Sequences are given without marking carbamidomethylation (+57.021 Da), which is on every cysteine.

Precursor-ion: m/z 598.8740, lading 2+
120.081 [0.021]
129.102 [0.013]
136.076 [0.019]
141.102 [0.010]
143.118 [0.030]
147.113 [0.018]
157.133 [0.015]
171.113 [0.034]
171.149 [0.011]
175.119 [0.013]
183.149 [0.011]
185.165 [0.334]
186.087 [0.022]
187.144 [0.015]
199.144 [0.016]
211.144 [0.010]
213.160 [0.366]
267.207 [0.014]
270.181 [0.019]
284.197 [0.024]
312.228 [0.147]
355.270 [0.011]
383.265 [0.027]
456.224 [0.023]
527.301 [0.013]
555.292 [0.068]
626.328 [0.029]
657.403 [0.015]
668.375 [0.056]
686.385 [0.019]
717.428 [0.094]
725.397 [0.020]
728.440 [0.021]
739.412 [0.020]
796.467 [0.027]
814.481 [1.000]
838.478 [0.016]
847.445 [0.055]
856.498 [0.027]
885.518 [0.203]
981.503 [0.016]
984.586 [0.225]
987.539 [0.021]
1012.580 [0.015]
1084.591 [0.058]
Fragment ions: {"y1 +K": 147.113, "y6": 717.428, "y7 +P": 814.481, "y8 +A": 885.518, "y9 +V": 984.586, "b2 +LV": 213.160, "b3 +V": 312.228, "b4 +A": 383.265, "b8": 838.478, "y1-H2O": 129.102, "a2": 185.165, "a4": 355.270, "int. VA-CO": 143.118, "int. VA": 171.113, "int. VV-CO": 171.149, "int. VV": 199.144, "int. VVA": 270.181, "int. PPNF": 456.224, "int. PPNFV": 555.292, "int. PPNFVI": 668.375, "imm F": 120.081}
Assignment: LVVAPPNFVIK
Estimated probability: 99%
Mods: none
Theoretical neutral mass: 1195.7329 Da

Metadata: The sample derives from Nicotiana benthamiana. Formaldehyde-fixed leaves; FANS then FAPS of CoilinA-GFP particles, ultracentrifugation; or TurboID biotin labelling with streptavidin enrichment. SDS-PAGE in-gel digestion, C18 StageTips; nanoLC-MS/MS on Exploris 480 (top20 HCD) or Q Exactive HF (top7). The sample: material: leaf nuclear fractions and isolated Cajal bodies; extract: fluorescence-activated sorted nuclei and particles, crosslink reversed; method: label-free, Orbitrap Exploris 480, top20 HCD; pooled peak list. The proteins were cleaved with trypsin. Fragment peaks have been charge-reduced to 1+ wherever their charge could be determined.